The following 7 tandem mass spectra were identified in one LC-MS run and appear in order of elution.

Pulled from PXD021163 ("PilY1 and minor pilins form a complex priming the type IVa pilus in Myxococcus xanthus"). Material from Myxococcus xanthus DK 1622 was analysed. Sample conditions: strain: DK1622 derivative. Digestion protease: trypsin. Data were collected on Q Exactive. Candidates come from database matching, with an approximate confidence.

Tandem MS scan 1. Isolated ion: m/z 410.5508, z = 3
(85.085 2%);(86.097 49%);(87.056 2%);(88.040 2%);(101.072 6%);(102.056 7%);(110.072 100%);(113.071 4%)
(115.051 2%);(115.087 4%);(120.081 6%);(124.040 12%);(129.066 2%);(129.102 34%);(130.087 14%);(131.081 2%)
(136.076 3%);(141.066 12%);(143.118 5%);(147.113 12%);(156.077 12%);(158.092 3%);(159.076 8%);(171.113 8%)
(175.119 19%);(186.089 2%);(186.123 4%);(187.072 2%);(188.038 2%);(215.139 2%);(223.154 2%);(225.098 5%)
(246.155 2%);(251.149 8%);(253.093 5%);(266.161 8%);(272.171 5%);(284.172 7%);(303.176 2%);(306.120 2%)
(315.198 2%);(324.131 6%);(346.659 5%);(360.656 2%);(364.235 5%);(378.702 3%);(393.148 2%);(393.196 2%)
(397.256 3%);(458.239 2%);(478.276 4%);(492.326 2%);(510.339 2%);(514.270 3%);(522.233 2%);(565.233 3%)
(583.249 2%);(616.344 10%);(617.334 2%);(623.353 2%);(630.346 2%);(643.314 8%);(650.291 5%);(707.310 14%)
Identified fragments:
y1: 147.11
y2: 284.17
y3: 397.26
y4: 510.34
b2: 187.07
b3: 324.13
b6: 583.25
b7^2: 360.66
y1-H2O: 129.10
y1-NH3: 130.09
y2-H2O: 266.16
y4-H2O: 492.33
b3-H2O: 306.12
b4-H2O: 393.15
b6-H2O: 565.23
a2: 159.08
int HL-CO: 223.15
int HS: 225.10
int HL: 251.15
int N[Deamidated]H: 253.09
int HLL: 364.24
L/I immonium: 86.10
H immonium: 110.07
Peptide: AN[Deamidated]HSATHLLHK (confidence 98%)
Calculated mass: 1228.6313 Da | Mass error: -0.6 ppm | Share of listed intensity explained: 59% | Bonds covered: 7 of 10 | Organism: Myxococcus xanthus | Order not shown by the fragments: A1-N2, S4-T6

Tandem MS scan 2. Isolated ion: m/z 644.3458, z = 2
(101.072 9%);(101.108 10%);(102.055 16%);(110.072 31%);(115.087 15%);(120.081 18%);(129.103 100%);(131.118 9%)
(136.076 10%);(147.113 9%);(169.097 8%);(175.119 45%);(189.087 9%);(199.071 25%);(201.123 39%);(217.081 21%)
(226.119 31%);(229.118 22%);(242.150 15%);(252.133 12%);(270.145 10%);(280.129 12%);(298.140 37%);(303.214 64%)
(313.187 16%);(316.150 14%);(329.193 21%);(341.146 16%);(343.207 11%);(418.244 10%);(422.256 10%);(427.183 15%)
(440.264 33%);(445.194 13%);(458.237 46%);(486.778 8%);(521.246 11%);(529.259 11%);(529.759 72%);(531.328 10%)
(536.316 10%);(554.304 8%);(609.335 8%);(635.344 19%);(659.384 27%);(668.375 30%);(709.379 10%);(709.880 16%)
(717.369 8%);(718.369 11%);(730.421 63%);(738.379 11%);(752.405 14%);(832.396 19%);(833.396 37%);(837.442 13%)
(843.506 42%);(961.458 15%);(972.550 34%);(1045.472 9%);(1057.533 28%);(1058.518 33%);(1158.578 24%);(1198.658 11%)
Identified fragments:
y1: 175.12
y2: 303.21
y3: 418.24
y4: 531.33
y5: 659.38
y6: 730.42
y7: 843.51
y7^2: 422.26
y8: 972.55
y8^2: 486.78
y9^2: 536.32
b2: 217.08
b3: 316.15
b4: 445.19
b2-H2O: 199.07
b3-H2O: 298.14
b4-H2O: 427.18
a1: 102.06
a2: 189.09
precursor-H2O^2: 635.34
int LAQ: 313.19
Q immonium: 101.07
K immonium: 101.11
Peptide: ESVELAQIN[Deamidated]KR (confidence 99%)
Calculated mass: 1286.6830 Da | Mass error: -4.6 ppm | Share of listed intensity explained: 38% | Bonds covered: 9 of 10 | Organism: Myxococcus xanthus | Order not shown by the fragments: E1-S2

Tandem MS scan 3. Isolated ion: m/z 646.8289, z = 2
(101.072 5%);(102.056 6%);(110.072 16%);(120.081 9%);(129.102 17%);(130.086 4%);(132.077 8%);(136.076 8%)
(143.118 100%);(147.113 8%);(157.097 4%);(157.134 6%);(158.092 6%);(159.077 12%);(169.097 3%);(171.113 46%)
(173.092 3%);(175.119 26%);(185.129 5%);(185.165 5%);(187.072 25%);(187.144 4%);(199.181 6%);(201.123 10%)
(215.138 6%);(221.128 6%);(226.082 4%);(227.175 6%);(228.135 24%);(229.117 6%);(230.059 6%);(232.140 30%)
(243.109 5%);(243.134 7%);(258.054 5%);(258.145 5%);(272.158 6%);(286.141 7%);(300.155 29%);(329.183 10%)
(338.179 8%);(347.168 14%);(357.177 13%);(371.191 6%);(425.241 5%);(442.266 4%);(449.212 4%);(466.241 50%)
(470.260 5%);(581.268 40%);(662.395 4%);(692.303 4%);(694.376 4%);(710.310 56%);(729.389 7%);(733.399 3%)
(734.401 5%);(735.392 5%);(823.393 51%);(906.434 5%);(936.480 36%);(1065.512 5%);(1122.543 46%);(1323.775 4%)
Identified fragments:
y1: 175.12
y2: 338.18
y3: 466.24
y4: 581.27
y5: 710.31
y6: 823.39
y7: 936.48
y8: 1065.51
y9: 1122.54
b2: 171.11
b3: 228.14
b4: 357.18
b5: 470.26
y1-NH3: 158.09
y3-NH3: 449.21
y5-H2O: 692.30
b7-H2O: 694.38
a2: 143.12
a4: 329.18
a5: 442.27
int VG-CO: 129.10
int VG: 157.10
int GE-CO: 159.08
int GE: 187.07
int LL-CO: 199.18
int EL-CO: 215.14
int LL: 227.18
int EL: 243.13
int VGE: 286.14
int GEL: 300.16
Q immonium: 101.07
E immonium: 102.06
Y immonium: 136.08
Peptide: AVGELLEN[Deamidated]QYR (confidence 99%)
Calculated mass: 1291.6408 Da | Mass error: +1.9 ppm | Share of listed intensity explained: 76% | Bonds covered: 9 of 10 | Organism: Myxococcus xanthus | Order not shown by the fragments: A1-V2

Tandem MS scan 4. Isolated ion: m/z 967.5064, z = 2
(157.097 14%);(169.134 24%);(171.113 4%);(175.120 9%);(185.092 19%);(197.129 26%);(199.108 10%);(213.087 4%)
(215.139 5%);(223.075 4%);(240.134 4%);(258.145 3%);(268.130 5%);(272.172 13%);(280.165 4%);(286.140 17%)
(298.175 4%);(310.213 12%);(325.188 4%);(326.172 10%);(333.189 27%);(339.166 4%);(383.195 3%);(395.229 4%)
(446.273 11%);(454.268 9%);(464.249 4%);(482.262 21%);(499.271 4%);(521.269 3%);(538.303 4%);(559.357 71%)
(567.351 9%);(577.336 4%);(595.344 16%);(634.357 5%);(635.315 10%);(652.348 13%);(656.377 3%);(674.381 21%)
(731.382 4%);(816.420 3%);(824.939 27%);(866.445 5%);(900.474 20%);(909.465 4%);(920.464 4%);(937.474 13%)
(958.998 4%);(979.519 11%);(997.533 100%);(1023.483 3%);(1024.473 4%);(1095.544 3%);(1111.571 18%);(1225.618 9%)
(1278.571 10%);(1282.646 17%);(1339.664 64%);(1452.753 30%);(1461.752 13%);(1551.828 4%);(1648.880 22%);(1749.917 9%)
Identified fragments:
y1: 175.12
y3: 333.19
y4: 446.27
y5: 559.36
y6: 674.38
y8: 900.47
y9: 997.53
y9^2: 499.27
y10: 1111.57
y11: 1225.62
y12: 1282.65
y13: 1339.66
y14: 1452.75
y15: 1551.83
y16: 1648.88
y16^2: 824.94
y17: 1749.92
b2: 185.09
b3: 286.14
b4: 383.20
b5: 482.26
b6: 595.34
b10: 937.47
y6-H2O: 656.38
y9-H2O: 979.52
y16-NH3^2: 816.42
b3-H2O: 268.13
b5-H2O: 464.25
b6-H2O: 577.34
b7-H2O: 634.36
a2: 157.10
a3: 258.15
a5: 454.27
a6: 567.35
precursor-NH3^2: 959.00
int PV-CO: 169.13
int LG: 171.11
int PV: 197.13
int PT: 199.11
int TPV-H2O: 280.17
int TPV: 298.18
int PVL: 310.21
int PTPV: 395.23
int PVLGGN: 538.30
Peptide: SPTPVLGGNNPPEN[Deamidated]LIGTR (confidence 99%)
Calculated mass: 1932.9905 Da | Mass error: +4.0 ppm | Share of listed intensity explained: 85% | Bonds covered: 15 of 18 | Organism: Myxococcus xanthus | Order not shown by the fragments: S1-P2, P12-E13, G17-T18

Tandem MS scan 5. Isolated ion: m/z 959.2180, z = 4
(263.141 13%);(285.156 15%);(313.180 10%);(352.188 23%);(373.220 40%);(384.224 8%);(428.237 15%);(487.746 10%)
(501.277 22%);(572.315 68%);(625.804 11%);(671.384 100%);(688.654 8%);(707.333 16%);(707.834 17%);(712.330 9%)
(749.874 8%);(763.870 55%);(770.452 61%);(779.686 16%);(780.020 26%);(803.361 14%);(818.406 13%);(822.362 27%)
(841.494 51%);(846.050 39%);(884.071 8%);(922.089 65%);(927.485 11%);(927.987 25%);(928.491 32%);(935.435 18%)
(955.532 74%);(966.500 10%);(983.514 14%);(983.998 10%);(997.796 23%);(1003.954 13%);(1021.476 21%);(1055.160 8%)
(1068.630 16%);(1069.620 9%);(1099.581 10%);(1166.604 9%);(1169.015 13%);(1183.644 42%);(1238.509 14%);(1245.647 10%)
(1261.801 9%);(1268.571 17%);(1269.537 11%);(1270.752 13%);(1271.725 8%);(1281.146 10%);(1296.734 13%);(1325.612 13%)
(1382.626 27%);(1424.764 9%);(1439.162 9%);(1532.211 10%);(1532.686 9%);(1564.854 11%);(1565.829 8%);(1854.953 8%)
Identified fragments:
y3: 373.22
y4: 501.28
y5: 572.32
y6: 671.38
y7: 770.45
y8: 841.49
y9: 955.53
y10: 1068.63
y11: 1183.64
y12: 1296.73
b3: 428.24
b8^2: 487.75
b10^2: 625.80
b11^2: 707.33
b12^2: 763.87
b15^2: 935.44
b16^2: 1003.95
b17^3: 688.65
b18^3: 712.33
b20^2: 1169.02
b20^3: 779.69
b21^3: 803.36
b22^3: 822.36
b23^2: 1268.57
b23^3: 846.05
b25^2: 1382.63
b25^3: 922.09
b26^2: 1439.16
b27^3: 997.80
b28^3: 1021.48
y11-NH3: 1166.60
int NAV: 285.16
int NAVV: 384.22
b11^2 13C: 707.83
b20^3 13C: 780.02
Peptide: RRN[Deamidated]AEQAFFEYIPMDHGASDAGAIDINAVVAQPTR picked at isotope +2 (confidence 85%) or RRNAEQ[Deamidated]AFFEYIPMDHGASDAGAIDINAVVAQPTR picked at isotope +2 (confidence 5%)
Calculated mass: 3830.8435 Da | Share of listed intensity explained: 74% | Bonds covered: 22 of 34 | Organism: Myxococcus xanthus | Order not shown by the fragments: R1-N3, A4-F8, F9-E10, P13-D15, S19-D20, P33-R35

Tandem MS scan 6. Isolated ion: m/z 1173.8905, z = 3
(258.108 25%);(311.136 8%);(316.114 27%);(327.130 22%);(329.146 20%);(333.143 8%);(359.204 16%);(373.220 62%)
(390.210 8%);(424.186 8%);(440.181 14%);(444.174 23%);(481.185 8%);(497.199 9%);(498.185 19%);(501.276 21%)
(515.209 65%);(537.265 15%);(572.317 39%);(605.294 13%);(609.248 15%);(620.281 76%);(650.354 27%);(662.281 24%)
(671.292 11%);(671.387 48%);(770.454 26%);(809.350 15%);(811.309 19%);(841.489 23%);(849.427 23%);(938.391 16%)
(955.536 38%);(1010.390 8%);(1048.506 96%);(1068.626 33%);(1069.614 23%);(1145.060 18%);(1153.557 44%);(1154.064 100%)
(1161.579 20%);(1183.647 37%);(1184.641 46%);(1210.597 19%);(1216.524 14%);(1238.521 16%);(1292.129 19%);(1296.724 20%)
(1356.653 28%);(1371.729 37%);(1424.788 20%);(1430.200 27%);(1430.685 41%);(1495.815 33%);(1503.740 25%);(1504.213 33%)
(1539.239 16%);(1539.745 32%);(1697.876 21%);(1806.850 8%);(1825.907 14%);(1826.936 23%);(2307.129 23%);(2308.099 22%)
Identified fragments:
y3: 373.22
y4: 501.28
y5: 572.32
y6: 671.39
y7: 770.45
y8: 841.49
y9: 955.54
y10: 1068.63
y11: 1183.65
y12: 1296.72
y14: 1424.79
y15: 1495.82
y17: 1697.88
y23^2: 1153.56
b3: 316.11
b4: 444.17
b5: 515.21
b6: 662.28
b7: 809.35
b8: 938.39
y23-NH3^2: 1145.06
b5-H2O: 497.20
b5-NH3: 498.19
int EQ: 258.11
int AEQ-H2O: 311.14
int AEQ: 329.15
int FFE: 424.19
int FEY: 440.18
int PMDH: 481.19
int PMDHGA: 609.25
y23^2 13C: 1154.06
y11 13C: 1184.64
Peptide: N[Deamidated]AEQAFFEYIPMDHGASDAGAIDINAVVAQPTR (confidence 98%)
Calculated mass: 3518.6412 Da | Mass error: +2.4 ppm | Share of listed intensity explained: 54% | Bonds covered: 20 of 32 | Organism: Myxococcus xanthus | Order not shown by the fragments: N1-E3, Y9-I10, P11-A16, S17-D18, G20-A21, P31-R33

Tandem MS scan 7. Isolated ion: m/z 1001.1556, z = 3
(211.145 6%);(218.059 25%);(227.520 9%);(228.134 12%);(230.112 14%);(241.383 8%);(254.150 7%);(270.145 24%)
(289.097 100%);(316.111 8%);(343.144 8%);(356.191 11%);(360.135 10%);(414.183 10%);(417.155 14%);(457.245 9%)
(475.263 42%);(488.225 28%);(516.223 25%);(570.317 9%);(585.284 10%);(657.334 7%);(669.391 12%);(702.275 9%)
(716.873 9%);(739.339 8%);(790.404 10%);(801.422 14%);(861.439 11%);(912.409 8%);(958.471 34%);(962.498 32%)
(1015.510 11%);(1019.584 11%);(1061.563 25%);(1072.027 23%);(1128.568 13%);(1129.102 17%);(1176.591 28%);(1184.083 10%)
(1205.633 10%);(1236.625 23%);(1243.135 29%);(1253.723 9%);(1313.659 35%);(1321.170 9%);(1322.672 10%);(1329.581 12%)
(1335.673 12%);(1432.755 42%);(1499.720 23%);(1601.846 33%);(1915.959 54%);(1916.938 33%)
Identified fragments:
y5: 475.26
y8: 790.40
y9: 861.44
y10: 962.50
y11: 1061.56
y12: 1176.59
y13: 1313.66
y13^2: 657.33
y14: 1499.72
y18: 1915.96
y18^2: 958.47
y20^2: 1072.03
y21^2: 1128.57
y23^2: 1243.14
y25^2: 1321.17
b2: 218.06
b3: 289.10
b4: 360.14
b5: 417.16
b6: 516.22
y5-H2O: 457.25
y22-NH3^2: 1184.08
int LP: 211.15
int LN: 228.13
int TQ: 230.11
int PTA: 270.15
int QLN: 356.19
Peptide: C[Carbamidomethyl]GAAGVTQLNLPTAFWHDVTASLDAGTAR picked at isotope +1 (confidence 98%)
Calculated mass: 2999.4560 Da | Share of listed intensity explained: 63% | Bonds covered: 16 of 28 | Organism: Myxococcus xanthus | Order not shown by the fragments: C1-G2, T7-Q8, N10-L11, P12-F15, S22-D24, A25-R29